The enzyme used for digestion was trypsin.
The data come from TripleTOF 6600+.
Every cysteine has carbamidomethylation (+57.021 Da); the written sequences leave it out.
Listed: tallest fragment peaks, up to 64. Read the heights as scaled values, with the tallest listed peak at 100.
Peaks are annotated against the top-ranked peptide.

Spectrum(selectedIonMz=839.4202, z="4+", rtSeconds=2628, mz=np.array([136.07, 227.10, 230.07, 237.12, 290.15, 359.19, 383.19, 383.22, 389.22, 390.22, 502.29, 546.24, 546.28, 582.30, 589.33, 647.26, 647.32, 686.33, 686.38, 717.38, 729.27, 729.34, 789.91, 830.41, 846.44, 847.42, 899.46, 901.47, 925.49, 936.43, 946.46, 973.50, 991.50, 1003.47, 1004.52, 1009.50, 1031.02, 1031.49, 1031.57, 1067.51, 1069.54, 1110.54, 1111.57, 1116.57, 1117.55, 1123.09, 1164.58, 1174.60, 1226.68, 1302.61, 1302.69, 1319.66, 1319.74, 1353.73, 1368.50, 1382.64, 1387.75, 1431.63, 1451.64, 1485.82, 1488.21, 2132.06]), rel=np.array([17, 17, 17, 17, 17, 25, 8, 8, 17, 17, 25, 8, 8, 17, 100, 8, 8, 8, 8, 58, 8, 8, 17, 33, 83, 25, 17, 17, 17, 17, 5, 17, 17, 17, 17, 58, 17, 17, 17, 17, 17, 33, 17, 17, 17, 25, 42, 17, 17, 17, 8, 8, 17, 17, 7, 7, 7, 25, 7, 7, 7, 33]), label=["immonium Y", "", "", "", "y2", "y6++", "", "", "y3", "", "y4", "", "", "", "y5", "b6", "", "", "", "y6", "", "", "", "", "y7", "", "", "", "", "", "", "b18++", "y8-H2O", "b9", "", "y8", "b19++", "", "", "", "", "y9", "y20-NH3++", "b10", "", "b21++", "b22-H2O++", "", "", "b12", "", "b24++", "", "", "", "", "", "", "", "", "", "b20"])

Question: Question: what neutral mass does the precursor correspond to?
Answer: 3353.652 Da. Working: subtract the proton mass 1.00728 from the m/z, then multiply by 4.

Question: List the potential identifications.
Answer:
  ADPESFKDLIDAETKATIDALTYEQSLVDR: 99%

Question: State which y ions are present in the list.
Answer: y2, y3, y4, y5, y6, y7, y8 and y9.

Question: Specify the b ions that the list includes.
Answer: b6, b9, b10, b12, b18, b19, b20, b21 and b24.

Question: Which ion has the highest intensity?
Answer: The peak at m/z 589.33 is y5: the last 5 residues (SLVDR), charge 1+.

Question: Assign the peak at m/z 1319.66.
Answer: Ion b24++ is the peak at m/z 1319.66: the first 24 residues (ADPESFKDLIDAETKATIDALTYE), charge 2+.